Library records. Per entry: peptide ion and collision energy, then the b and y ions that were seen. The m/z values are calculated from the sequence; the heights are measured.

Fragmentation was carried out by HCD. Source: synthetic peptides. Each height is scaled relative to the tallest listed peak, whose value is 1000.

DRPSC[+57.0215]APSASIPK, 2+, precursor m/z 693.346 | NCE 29
BEGIN PEAKS
    147.113 ... 78 (y1)
    244.166 ... 1000 (y2)
    272.135 ... 56 (b2)
    344.148 ... 5 (b6^2)
    357.250 ... 27 (y3)
    392.674 ... 19 (b7^2)
    436.190 ... 18 (b8^2)
    444.282 ... 11 (y4)
    471.709 ... 35 (b9^2)
    515.225 ... 84 (b10^2)
    557.782 ... 31 (y11^2)
    616.251 ... 16 (b5)
    635.832 ... 167 (y12^2)
    687.288 ... 127 (b6)
    699.404 ... 17 (y7)
    871.373 ... 26 (b8)
    942.410 ... 42 (b9)
    1029.442 ... 230 (b10)
    1142.526 ... 675 (b11)
END PEAKS

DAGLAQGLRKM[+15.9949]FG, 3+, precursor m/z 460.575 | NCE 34
BEGIN PEAKS
    187.071 ... 753 (b2)
    223.108 ... 170 (y2)
    244.093 ... 425 (b3)
    357.177 ... 35 (b4)
    370.143 ... 64 (y3)
    384.215 ... 17 (y6^2)
    412.726 ... 102 (y7^2)
    476.755 ... 238 (y8^2)
    498.238 ... 40 (y4)
    512.274 ... 1000 (y9^2)
    568.816 ... 198 (y10^2)
    597.327 ... 830 (y11^2)
    632.845 ... 35 (y12^2)
    654.339 ... 46 (y5)
    767.423 ... 53 (y6)
    824.445 ... 423 (y7)
    952.503 ... 142 (y8)
    1023.540 ... 119 (y9)
END PEAKS

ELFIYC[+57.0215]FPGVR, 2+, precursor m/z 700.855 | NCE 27
BEGIN PEAKS
    175.119 ... 34 (y1)
    243.134 ... 359 (b2)
    274.187 ... 4 (y2)
    331.209 ... 22 (y3)
    368.184 ... 9 (y6^2)
    390.202 ... 368 (b3)
    428.262 ... 219 (y4)
    449.716 ... 81 (y7^2)
    503.286 ... 59 (b4)
    506.258 ... 23 (y8^2)
    575.330 ... 183 (y5)
    579.792 ... 57 (y9^2)
    636.334 ... 4 (y10^2)
    666.350 ... 13 (b5)
    735.361 ... 441 (y6)
    826.380 ... 7 (b6)
    898.424 ... 1000 (y7)
    973.449 ... 3 (b7)
    1011.508 ... 324 (y8)
    1158.576 ... 189 (y9)
    1271.661 ... 1 (y10)
END PEAKS

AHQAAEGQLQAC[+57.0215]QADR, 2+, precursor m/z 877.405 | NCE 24
BEGIN PEAKS
    175.119 ... 216 (y1)
    209.103 ... 1000 (b2)
    290.146 ... 61 (y2)
    337.162 ... 678 (b3)
    361.183 ... 115 (y3)
    408.199 ... 358 (b4)
    479.236 ... 395 (b5)
    489.242 ... 115 (y4)
    608.279 ... 583 (b6)
    649.272 ... 285 (y5)
    665.300 ... 118 (b7)
    720.309 ... 405 (y6)
    773.357 ... 531 (y14^2)
    793.359 ... 260 (b8)
    841.887 ... 270 (y15^2)
    848.368 ... 492 (y7)
    906.443 ... 347 (b9)
    961.452 ... 351 (y8)
    1034.501 ... 290 (b10)
    1089.511 ... 152 (y9)
    1105.538 ... 165 (b11)
    1146.532 ... 815 (y10)
    1265.569 ... 49 (b12)
    1275.575 ... 488 (y11)
    1346.612 ... 472 (y12)
    1393.628 ... 58 (b13)
    1417.649 ... 741 (y13)
    1464.665 ... 64 (b14)
    1545.707 ... 606 (y14)
    1579.692 ... 207 (b15)
END PEAKS

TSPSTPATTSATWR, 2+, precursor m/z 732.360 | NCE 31
BEGIN PEAKS
    175.119 ... 67 (y1)
    189.087 ... 46 (b2)
    286.140 ... 119 (b3)
    361.198 ... 13 (y2)
    373.172 ... 14 (b4)
    462.246 ... 15 (y3)
    495.754 ... 151 (y9^2)
    533.283 ... 19 (y4)
    546.278 ... 83 (y10^2)
    620.315 ... 108 (y5)
    638.320 ... 380 (y12^2)
    681.836 ... 16 (y13^2)
    721.363 ... 83 (y6)
    822.410 ... 135 (y7)
    893.448 ... 79 (y8)
    990.500 ... 1000 (y9)
    1091.548 ... 96 (y10)
    1178.580 ... 85 (y11)
    1275.633 ... 88 (y12)
END PEAKS

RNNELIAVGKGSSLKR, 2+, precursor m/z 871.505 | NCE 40
BEGIN PEAKS
    175.119 ... 1000 (y1)
    271.151 ... 59 (b2)
    303.214 ... 52 (y2)
    416.298 ... 45 (y3)
    503.330 ... 30 (y4)
    514.237 ... 204 (b4)
    627.321 ... 114 (b5)
    647.383 ... 51 (y6)
    720.402 ... 101 (b14^2)
    740.405 ... 148 (b6)
    775.478 ... 36 (y7)
    784.449 ... 98 (b15^2)
    793.455 ... 295 (y15^2)
    811.442 ... 187 (b7)
    832.500 ... 249 (y8)
    910.510 ... 152 (b8)
    931.568 ... 122 (y9)
    967.532 ... 138 (b9)
    1002.605 ... 231 (y10)
    1095.627 ... 90 (b10)
    1115.690 ... 134 (y11)
    1228.774 ... 103 (y12)
    1471.859 ... 39 (y14)
    1567.891 ... 107 (b15)
    1585.902 ... 71 (y15)
END PEAKS

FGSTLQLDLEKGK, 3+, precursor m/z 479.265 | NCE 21
BEGIN PEAKS
    147.113 ... 6 (y1)
    166.618 ... 13 (y3^2)
    204.134 ... 17 (y2)
    205.097 ... 169 (b2)
    287.682 ... 20 (y5^2)
    292.129 ... 32 (b3)
    332.229 ... 19 (y3)
    345.195 ... 29 (y6^2)
    393.177 ... 15 (b4)
    401.737 ... 50 (y7^2)
    461.272 ... 40 (y4)
    465.766 ... 51 (y8^2)
    506.261 ... 32 (b5)
    522.308 ... 81 (y9^2)
    572.832 ... 138 (y10^2)
    574.356 ... 57 (y5)
    616.348 ... 596 (y11^2)
    634.320 ... 57 (b6)
    644.859 ... 1000 (y12^2)
    689.383 ... 116 (y6)
    747.404 ... 4 (b7)
    802.467 ... 97 (y7)
    862.430 ... 16 (b8)
    930.525 ... 24 (y8)
    1043.609 ... 4 (y9)
    1104.557 ... 5 (b10)
END PEAKS

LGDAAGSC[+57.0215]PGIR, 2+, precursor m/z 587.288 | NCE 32
BEGIN PEAKS
    171.113 ... 93 (b2)
    175.119 ... 77 (y1)
    286.140 ... 410 (b3)
    288.203 ... 20 (y2)
    345.224 ... 14 (y3)
    357.177 ... 96 (b4)
    409.203 ... 35 (y8^2)
    428.214 ... 54 (b5)
    442.277 ... 220 (y4)
    444.721 ... 16 (y9^2)
    602.308 ... 127 (y5)
    689.340 ... 179 (y6)
    746.361 ... 1000 (y7)
    817.398 ... 630 (y8)
    888.436 ... 190 (y9)
    1003.463 ... 116 (y10)
    1060.484 ... 229 (y11)
END PEAKS

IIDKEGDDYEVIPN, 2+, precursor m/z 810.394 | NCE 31
BEGIN PEAKS
    133.061 ... 47 (y1)
    227.175 ... 17 (b2)
    230.114 ... 1000 (y2)
    342.202 ... 13 (b3)
    343.198 ... 46 (y3)
    470.297 ... 16 (b4)
    589.764 ... 19 (b10^2)
    599.340 ... 39 (b5)
    656.361 ... 13 (b6)
    771.388 ... 30 (b7)
    886.415 ... 44 (b8)
    1049.479 ... 48 (b9)
    1178.521 ... 96 (b10)
    1277.590 ... 85 (b11)
    1278.585 ... 35 (y11)
    1390.674 ... 69 (b12)
END PEAKS

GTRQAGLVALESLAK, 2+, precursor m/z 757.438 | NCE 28
BEGIN PEAKS
    147.113 ... 1000 (y1)
    218.150 ... 867 (y2)
    418.266 ... 842 (y4)
    427.746 ... 418 (b9^2)
    547.309 ... 362 (y5)
    548.809 ... 342 (b11^2)
    592.325 ... 615 (b12^2)
    783.447 ... 746 (b8)
    854.484 ... 675 (b9)
    967.568 ... 508 (b10)
    1096.611 ... 704 (b11)
    1183.643 ... 555 (b12)
    1296.727 ... 643 (b13)
    1367.764 ... 812 (b14)
END PEAKS